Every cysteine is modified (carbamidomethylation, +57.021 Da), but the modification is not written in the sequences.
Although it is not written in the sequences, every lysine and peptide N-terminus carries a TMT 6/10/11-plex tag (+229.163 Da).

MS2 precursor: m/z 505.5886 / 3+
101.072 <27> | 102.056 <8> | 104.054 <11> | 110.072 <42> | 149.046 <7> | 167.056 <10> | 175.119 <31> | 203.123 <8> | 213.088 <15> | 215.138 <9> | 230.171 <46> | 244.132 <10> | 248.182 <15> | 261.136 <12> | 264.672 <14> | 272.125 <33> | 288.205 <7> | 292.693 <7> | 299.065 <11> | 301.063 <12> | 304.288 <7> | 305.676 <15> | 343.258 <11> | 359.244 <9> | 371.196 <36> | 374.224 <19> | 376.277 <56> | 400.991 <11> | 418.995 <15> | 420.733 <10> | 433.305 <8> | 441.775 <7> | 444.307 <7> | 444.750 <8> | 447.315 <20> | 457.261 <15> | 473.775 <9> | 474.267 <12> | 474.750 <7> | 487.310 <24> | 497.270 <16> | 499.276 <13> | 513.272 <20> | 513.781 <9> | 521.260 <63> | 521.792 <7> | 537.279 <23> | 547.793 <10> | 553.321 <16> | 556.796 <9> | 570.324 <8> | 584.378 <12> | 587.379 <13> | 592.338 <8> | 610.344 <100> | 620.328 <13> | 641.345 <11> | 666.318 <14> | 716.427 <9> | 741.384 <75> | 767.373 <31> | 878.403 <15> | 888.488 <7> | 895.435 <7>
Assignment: SGM[Oxidation]VQTEAQYR
Match probability: 0.99
Modifications: oxidation on M3
Theoretical neutral mass: 1513.7398 Da
Share of listed intensity explained: 28%
Cleavages seen: 7 of 10
Residues the ladder does not order: S1-G2, A8-Y10
What each peak is:
101.072 → imm. Q
102.056 → imm. E
104.054 → imm. M
175.119 → y1
230.171 → cleaved tag
374.224 → b2
457.261 → b3-CH4SO
521.260 → b3
537.279 → y4
620.328 → b4
666.318 → y5
767.373 → y6
878.403 → y7-NH3
895.435 → y7

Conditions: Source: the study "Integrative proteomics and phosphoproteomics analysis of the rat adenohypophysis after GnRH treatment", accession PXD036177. The material is from Rattus norvegicus. Recorded for this sample: material: adenohypophysis; multiplexed conditions: negative control and GnRH (gonadorelin) treated. The sample was digested using trypsin. Spectra from Q Exactive HF, fragmentation method HCD.